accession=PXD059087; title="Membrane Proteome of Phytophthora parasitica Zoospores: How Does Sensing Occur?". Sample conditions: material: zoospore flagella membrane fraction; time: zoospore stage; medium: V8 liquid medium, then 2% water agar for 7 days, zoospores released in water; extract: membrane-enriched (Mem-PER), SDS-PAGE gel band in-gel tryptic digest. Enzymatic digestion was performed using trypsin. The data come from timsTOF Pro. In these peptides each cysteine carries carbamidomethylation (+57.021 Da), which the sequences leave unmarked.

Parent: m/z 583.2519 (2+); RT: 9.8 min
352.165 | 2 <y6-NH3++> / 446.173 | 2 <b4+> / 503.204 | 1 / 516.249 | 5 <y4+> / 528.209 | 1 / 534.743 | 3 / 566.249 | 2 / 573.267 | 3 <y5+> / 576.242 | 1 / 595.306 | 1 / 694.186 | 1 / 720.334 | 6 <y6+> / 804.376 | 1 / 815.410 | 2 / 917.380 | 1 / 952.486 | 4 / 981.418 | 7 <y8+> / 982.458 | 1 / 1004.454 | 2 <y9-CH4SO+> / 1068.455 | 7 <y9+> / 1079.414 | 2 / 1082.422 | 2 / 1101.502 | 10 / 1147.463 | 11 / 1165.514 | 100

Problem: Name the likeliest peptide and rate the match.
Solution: PSNM[Oxidation]FGPEDR [very high]